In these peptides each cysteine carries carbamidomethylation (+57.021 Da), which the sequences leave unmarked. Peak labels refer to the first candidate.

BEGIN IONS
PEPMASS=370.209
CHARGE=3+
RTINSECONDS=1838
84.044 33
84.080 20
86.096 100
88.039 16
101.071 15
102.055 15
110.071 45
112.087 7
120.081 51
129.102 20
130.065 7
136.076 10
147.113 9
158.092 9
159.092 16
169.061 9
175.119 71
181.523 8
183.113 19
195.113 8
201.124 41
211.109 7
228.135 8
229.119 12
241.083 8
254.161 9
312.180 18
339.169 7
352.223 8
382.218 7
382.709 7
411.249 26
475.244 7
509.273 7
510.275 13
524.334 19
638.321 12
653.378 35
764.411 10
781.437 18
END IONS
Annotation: 86.096 immonium L/I, 175.119 y1, 110.071 immonium H, 201.124 a2, 653.378 y5, 84.044 immonium E-18, 411.249 y3, 524.334 y4, 781.437 y6, 312.180 y2, 102.055 immonium E, 101.071 immonium Q, 229.119 b2, 764.411 y6-17, 158.092 y1-17, 228.135 VQ internal, 112.087 immonium R-17, 382.218 y6-18^2, 382.709 y6-17^2, 211.109 b2-18
Proposed sequence: VEVQEIVHR
Assignment confidence: 99%
Calculated mass: 1107.6037 Da
Cleavages seen: 7 of 8
Organism: Toxoplasma gondii
Observed mass: 1107.605 Da

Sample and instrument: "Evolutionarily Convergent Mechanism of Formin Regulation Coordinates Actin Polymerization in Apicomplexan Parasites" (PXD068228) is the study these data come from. The sample was taken from Toxoplasma gondii ME49. Experimental condition: strain: ME49; extract: in-gel tryptic digest. Digestion was done with trypsin. Acquisition was done on Orbitrap Eclipse.